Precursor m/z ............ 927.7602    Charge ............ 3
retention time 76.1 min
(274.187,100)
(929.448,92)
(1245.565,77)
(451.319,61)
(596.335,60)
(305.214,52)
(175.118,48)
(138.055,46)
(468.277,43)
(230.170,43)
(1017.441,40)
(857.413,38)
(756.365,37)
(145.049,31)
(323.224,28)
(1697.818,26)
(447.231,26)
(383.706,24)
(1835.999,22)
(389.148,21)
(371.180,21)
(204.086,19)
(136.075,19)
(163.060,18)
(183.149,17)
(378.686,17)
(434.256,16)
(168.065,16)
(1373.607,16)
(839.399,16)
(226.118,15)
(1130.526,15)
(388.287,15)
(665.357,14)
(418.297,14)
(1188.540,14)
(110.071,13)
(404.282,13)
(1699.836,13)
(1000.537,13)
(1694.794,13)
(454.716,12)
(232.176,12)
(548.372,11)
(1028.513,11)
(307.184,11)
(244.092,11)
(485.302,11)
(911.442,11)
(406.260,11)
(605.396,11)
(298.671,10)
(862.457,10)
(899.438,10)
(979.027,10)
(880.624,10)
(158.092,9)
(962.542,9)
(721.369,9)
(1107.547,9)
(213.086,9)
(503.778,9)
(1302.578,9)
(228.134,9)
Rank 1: (tmtpro)-YQC(cam)TC(cam)LDGAVGC(cam)VPLC(cam)SM(ox)DVR
Estimated confidence: 0.75
Other candidates: (tmtpro)-YQC(cam)TC(cam)LDGAVGC(cam)VP(ox)LC(cam)SMDVR 0.15
Organism: Mus musculus | Observed mass: 2780.259 Da
Peak annotations for the first candidate:
- 175.118: y1 +R
- 274.187: y2 +V
- 468.277: b1 +(tmtpro)-Y
- 596.335: b2 +Q
- 756.365: b3 +C(cam)
- 857.413: b4 +T
- 1017.441: b5 +C(cam)
- 1130.526: b6 +L
- 1302.578: b8 +DG
- 1373.607: b9 +A
- 158.092: y1-NH3
- 929.448: y8-CH4SO
- 1028.513: y9-CH4SO
- 1188.540: y10-CH4SO
- 1245.565: y11-CH4SO
- 839.399: b4-H2O
- 228.134: internal GAV
- 244.092: internal DGA
- 389.148: internal C(cam)LD
- 136.075: imm Y
- 305.214: whole tag

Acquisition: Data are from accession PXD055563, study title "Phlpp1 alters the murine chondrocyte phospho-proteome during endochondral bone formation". The material is from Mus musculus. Recorded for this sample: material: chondrocytes; extract: total protein (unenriched); fraction: 01. Peptides were generated by digestion with trypsin. Note that the instrument was Orbitrap Fusion Lumos.